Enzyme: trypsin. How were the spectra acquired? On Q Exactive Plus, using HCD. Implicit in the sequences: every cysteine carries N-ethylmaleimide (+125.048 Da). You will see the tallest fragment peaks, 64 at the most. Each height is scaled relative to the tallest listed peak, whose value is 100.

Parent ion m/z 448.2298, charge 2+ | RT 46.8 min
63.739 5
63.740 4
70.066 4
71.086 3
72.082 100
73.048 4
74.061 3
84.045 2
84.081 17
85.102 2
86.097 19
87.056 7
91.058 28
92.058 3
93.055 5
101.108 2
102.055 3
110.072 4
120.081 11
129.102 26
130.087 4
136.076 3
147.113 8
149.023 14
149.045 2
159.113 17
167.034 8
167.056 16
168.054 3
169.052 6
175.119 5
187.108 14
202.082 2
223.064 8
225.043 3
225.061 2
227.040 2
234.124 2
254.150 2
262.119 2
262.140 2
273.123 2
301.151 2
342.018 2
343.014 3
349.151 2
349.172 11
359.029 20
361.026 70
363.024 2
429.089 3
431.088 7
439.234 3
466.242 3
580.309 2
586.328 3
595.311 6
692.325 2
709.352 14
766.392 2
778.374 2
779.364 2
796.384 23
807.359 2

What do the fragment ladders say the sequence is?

The precursor's neutral mass is 894.445 Da, given m/z 448.2298 and charge 2+.

y ladder as read from the C-terminus, with water plus a proton (19.018) as the base:
y1 147.113: +128.095 = K
y2 262.140: +115.027 = D
y3 349.172: +87.032 = S
y5 595.311: +246.139 = a mass that would fit F + V
y6 709.352: +114.041 = N
y7 796.384: +87.032 = S
Step from the last y ion to MH+: 99.07 = V

Take a proton (1.007) as the start and read the b series from the N-terminus:
b2 187.108: +186.101 = a mass that would fit S + V
b3 301.151: +114.043 = N

Putting the steps together: VSN[246.139]SDK. This is not a full sequence.

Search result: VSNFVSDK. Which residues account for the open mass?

FV accounts for the 246.139 gap (calc. 246.137).
Calculated mass 894.445 Da; observed 894.445 Da.

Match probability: 99%
What each peak is: 72.082 is Imm-V; 84.081 is Imm-K-NH3; 87.056 is Imm-N; 101.108 is Imm-K; 120.081 is Imm-F; 129.102 is y1-H2O; 130.087 is y1-NH3; 147.113 is y1; 159.113 is a2; 187.108 is b2; 262.140 is y2; 301.151 is b3; 349.151 is internal SNF; 349.172 is y3; 595.311 is y5; 692.325 is y6-NH3; 709.352 is y6; 778.374 is y7-H2O; 779.364 is y7-NH3; 796.384 is y7